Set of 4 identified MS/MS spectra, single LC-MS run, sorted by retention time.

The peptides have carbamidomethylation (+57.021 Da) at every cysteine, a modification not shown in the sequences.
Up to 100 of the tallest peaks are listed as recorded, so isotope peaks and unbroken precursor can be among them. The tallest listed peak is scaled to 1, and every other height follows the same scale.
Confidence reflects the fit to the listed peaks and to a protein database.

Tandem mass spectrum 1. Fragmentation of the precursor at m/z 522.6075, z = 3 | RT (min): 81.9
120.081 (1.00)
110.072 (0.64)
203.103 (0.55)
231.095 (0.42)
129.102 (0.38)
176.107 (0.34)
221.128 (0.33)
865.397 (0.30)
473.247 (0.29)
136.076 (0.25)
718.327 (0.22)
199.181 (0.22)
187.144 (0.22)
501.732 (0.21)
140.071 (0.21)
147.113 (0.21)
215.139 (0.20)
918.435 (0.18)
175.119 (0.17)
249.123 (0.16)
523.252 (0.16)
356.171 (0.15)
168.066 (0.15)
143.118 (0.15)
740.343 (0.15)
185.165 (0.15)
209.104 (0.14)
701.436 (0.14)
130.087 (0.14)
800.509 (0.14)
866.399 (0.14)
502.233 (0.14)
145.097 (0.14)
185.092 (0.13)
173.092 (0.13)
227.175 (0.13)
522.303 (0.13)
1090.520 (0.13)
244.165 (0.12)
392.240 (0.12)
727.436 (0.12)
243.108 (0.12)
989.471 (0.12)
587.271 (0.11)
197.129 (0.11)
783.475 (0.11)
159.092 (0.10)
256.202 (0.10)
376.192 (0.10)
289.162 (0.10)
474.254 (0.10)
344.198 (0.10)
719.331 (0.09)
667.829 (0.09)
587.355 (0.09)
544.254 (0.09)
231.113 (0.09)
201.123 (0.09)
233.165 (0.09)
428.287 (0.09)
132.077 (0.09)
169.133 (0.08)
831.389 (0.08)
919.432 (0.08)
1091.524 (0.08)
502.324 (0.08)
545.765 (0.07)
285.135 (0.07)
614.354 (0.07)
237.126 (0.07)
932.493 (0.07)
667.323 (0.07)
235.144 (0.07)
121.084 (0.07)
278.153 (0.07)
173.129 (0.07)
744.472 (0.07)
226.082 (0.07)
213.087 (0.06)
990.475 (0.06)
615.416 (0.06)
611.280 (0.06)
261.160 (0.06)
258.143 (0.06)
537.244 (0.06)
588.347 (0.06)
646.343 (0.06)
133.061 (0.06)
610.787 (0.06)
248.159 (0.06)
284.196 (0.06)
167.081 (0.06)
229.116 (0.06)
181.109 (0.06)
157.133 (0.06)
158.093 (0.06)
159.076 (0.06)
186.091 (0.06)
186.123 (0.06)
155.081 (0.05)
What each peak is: 147.113 = y1, 278.153 = y2, 544.254 = y4, 918.435 = y8, 989.471 = y9, 1090.520 = y10, 545.765 = y10(2+), 473.247 = y13(3+), 249.123 = b2, 129.102 = y1-18, 130.087 = y1-17, 537.244 = y10-17(2+), 231.113 = b2-18, 344.198 = b3-18, 221.128 = a2, 110.072 = imm. H, 120.081 = imm. F, 121.084 = imm. F M+1, 919.432 = y8 M+1, 990.475 = y9 M+1, 1091.524 = y10 M+1
What it could be: {"FTLLTASSSLHEMK selected as M+1": 0.98}
Molecular formula: C69H113N17O22S
Intensity explained: 31%
Species: Nematostella vectensis

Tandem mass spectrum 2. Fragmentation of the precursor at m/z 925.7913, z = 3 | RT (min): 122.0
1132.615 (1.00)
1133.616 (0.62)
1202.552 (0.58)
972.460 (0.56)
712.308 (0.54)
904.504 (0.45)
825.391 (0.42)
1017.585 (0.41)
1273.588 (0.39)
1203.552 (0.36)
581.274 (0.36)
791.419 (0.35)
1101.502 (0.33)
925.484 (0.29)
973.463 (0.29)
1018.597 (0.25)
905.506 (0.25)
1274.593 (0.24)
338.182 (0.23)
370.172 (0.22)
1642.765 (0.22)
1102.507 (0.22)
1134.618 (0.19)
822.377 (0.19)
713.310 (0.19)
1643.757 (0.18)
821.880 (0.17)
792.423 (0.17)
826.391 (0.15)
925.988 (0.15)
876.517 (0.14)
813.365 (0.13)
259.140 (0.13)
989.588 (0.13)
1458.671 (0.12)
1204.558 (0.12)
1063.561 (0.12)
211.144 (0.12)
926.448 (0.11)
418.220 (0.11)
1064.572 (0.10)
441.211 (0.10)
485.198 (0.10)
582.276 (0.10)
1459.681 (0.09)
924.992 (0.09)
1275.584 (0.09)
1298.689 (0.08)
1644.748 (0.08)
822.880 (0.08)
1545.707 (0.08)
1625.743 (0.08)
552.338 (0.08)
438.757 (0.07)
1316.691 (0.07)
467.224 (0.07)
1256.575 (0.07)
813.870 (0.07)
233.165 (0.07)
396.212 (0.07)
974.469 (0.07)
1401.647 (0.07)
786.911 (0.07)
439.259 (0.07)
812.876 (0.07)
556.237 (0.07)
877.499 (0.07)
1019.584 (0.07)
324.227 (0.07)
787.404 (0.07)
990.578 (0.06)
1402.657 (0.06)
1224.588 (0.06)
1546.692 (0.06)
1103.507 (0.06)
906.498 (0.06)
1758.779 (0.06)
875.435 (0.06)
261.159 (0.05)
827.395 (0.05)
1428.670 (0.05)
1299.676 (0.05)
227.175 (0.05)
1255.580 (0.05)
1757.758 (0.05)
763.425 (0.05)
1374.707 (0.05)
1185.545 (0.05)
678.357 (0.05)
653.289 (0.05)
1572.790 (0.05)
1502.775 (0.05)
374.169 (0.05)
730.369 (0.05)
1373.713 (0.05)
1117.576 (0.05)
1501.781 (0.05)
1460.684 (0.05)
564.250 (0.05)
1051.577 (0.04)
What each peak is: 338.182 = y2, 467.224 = y3, 712.308 = y5, 825.391 = y6, 972.460 = y7, 1101.502 = y8, 1202.552 = y9, 1273.588 = y10, 1401.647 = y11, 1458.671 = y12, 1545.707 = y13, 1642.765 = y14, 821.880 = y14(2+), 418.220 = b3, 791.419 = b6, 396.212 = b6(2+), 904.504 = b7, 1017.585 = b8, 1132.615 = b9, 1316.691 = b11, 1373.713 = b12, 1501.781 = b13, 786.911 = b14(2+), 1255.580 = y10-18, 812.876 = y14-18(2+), 813.365 = y14-17(2+), 564.250 = b4-17, 1298.689 = b11-18, 1299.676 = b11-17, 678.357 = b12-18(2+), 763.425 = a6, 989.588 = a8, 211.144 = int PL, 227.175 = int LI, 233.165 = int FI-28, 261.159 = int FI, 324.227 = int PLI, 370.172 = int PSGQ, 441.211 = int PSGQA, 552.338 = int PLIID, 713.310 = y5 M+1, 792.423 = b6 M+1, 813.870 = y14-17(2+) M+1, 822.377 = y14(2+) M+1, 822.880 = y14(2+) M+2, 826.391 = y6 M+1, 827.395 = y6 M+2, 905.506 = b7 M+1, 973.463 = y7 M+1, 974.469 = y7 M+2, 1018.597 = b8 M+1, 1102.507 = y8 M+1, 1103.507 = y8 M+2, 1133.616 = b9 M+1, 1134.618 = b9 M+2, 1203.552 = y9 M+1, 1204.558 = y9 M+2, 1256.575 = y10-18 M+1, 1274.593 = y10 M+1, 1374.707 = b12 M+1, 1402.657 = y11 M+1, 1459.681 = y12 M+1, 1460.684 = y12 M+2, 1502.775 = b13 M+1, 1643.757 = y14 M+1, 1644.748 = y14 M+2
What it could be: {"FNRYPLIIDPSGQATEFIMNEYR selected as M+1": 0.99}
Molecular formula: C126H188N32O37S
Intensity explained: 80%
Species: Nematostella vectensis

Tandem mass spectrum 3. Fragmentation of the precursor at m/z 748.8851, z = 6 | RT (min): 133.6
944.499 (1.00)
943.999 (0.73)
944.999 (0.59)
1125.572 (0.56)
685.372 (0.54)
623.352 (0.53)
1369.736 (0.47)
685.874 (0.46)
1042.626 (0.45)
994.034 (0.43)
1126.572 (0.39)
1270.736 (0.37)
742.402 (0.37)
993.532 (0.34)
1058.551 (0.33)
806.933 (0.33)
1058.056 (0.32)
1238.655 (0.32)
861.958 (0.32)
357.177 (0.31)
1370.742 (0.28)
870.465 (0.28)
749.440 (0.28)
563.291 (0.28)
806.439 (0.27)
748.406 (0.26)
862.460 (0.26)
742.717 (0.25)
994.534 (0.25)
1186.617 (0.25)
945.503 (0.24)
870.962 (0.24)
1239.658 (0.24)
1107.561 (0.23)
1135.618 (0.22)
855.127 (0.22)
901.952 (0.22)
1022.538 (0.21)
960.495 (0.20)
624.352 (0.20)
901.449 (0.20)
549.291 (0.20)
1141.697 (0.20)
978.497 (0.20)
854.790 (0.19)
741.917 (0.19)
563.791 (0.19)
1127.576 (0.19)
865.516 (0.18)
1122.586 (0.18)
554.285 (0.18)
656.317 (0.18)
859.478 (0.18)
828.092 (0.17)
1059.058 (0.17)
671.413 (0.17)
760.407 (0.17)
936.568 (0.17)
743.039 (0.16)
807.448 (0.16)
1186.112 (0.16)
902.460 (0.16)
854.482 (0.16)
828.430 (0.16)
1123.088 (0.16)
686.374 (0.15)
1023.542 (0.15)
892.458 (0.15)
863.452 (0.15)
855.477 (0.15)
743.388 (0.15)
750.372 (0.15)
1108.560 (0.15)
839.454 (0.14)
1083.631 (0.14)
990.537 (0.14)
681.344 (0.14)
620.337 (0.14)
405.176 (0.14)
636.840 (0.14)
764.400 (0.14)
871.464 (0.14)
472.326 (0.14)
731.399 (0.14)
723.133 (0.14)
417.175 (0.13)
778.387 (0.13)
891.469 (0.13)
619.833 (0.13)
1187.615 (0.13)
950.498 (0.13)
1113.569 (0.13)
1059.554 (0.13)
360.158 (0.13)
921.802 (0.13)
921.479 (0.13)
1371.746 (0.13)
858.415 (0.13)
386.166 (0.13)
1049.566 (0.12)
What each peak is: 623.352 = y5, 760.407 = y6, 859.478 = y7, 1022.538 = y8, 1135.618 = y9, 636.840 = y10(2+), 1369.736 = y11, 685.372 = y11(2+), 741.917 = y12(2+), 806.439 = y13(2+), 870.465 = y14(2+), 943.999 = y15(2+), 993.532 = y16(2+), 1058.056 = y17(2+), 1186.112 = y20(2+), 681.344 = b6, 778.387 = b7, 891.469 = b8, 978.497 = b9, 1125.572 = b10, 563.291 = b10(2+), 1238.655 = b11, 619.833 = b11(2+), 901.449 = b17(2+), 742.402 = y6-18, 743.388 = y6-17, 861.958 = y14-17(2+), 960.495 = b9-18, 1107.561 = b10-18, 554.285 = b10-18(2+), 357.177 = int QEV, 386.166 = int GAQE, 405.176 = int FQE, 563.791 = b10(2+) M+1, 620.337 = b11(2+) M+1, 624.352 = y5 M+1, 685.874 = y11(2+) M+1, 686.374 = y11(2+) M+2, 806.933 = y13(2+) M+1, 862.460 = y14-17(2+) M+1, 870.962 = y14(2+) M+1, 871.464 = y14(2+) M+2, 901.952 = b17(2+) M+1, 902.460 = b17(2+) M+2, 944.499 = y15(2+) M+1, 944.999 = y15(2+) M+2, 945.503 = y15(2+) M+3, 994.034 = y16(2+) M+1, 994.534 = y16(2+) M+2, 1023.542 = y8 M+1, 1058.551 = y17(2+) M+1, 1059.058 = y17(2+) M+2, 1059.554 = y17(2+) M+3, 1108.560 = b10-18 M+1, 1126.572 = b10 M+1, 1127.576 = b10 M+2, 1186.617 = y20(2+) M+1, 1239.658 = b11 M+1, 1370.742 = y11 M+1, 1371.746 = y11 M+2
What it could be: {"LPEHFGPLSFIFTGSGNVSQGAQEVFQELPHLYVHPHELK selected as M+2": 0.95}
Molecular formula: C209H305N53O58
Intensity explained: 70%
Species: Nematostella vectensis

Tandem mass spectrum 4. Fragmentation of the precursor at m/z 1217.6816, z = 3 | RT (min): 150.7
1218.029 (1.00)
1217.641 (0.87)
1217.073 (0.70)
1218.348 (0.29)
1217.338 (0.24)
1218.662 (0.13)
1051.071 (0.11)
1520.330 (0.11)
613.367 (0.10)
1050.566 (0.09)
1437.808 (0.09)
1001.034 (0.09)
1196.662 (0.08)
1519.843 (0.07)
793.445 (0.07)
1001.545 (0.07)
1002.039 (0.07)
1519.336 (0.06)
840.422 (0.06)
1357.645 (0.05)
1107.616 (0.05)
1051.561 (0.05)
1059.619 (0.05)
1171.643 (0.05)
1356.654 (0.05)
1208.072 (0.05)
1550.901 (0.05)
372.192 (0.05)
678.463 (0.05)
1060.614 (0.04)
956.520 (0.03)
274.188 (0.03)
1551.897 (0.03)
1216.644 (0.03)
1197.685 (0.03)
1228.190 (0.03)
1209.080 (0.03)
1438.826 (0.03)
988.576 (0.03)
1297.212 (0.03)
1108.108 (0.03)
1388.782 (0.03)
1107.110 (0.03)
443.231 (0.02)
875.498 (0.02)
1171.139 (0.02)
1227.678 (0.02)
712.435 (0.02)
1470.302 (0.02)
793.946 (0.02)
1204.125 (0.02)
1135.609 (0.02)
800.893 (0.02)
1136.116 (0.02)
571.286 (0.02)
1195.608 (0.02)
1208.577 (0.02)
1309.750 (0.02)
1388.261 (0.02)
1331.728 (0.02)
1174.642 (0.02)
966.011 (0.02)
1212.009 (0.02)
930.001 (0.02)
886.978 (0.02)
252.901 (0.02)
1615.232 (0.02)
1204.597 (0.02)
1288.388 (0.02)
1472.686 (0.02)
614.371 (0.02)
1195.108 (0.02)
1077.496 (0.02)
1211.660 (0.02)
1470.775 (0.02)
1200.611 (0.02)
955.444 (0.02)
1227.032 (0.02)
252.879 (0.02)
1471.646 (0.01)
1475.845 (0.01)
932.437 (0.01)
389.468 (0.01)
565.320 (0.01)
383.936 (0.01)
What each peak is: 274.188 = y2, 613.367 = y5, 712.435 = y6, 875.498 = y7, 988.576 = y8, 1059.619 = y9, 1196.662 = y10, 1309.750 = y11, 1437.808 = y13, 1550.901 = y14, 678.463 = b6, 793.445 = b15(2+), 930.001 = b17(2+), 1001.034 = b19(2+), 1050.566 = b20(2+), 1107.110 = b21(2+), 1135.609 = b22(2+), 1171.139 = b23(2+), 1227.678 = b24(2+), 1331.728 = b26(2+), 1388.261 = b27(2+), 1519.336 = b29(2+), 1174.642 = y22-18(2+), 956.520 = b18-18(2+), 1211.660 = parent-17(3+), 1217.338 = parent(3+), 614.371 = y5 M+1, 793.946 = b15(2+) M+1, 1051.071 = b20(2+) M+1, 1060.614 = y9 M+1, 1107.616 = b21(2+) M+1, 1108.108 = b21(2+) M+2, 1136.116 = b22(2+) M+1, 1171.643 = b23(2+) M+1, 1228.190 = b24(2+) M+1, 1519.843 = b29(2+) M+1, 1551.897 = y14 M+1
What it could be: {"RPLLVVPPGAHFTEAWSAAVLGALHALYVPIEVR selected as M+1": 0.90}
Molecular formula: C173H269N45O42
Intensity explained: 30%
Species: Nematostella vectensis

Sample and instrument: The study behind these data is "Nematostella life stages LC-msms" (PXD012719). Species of origin: Nematostella vectensis. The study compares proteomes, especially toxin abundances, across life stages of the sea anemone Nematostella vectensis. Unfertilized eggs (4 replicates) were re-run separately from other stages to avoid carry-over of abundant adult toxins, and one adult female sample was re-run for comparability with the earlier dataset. Digestion protease: trypsin. Run on Q Exactive, fragmented with HCD.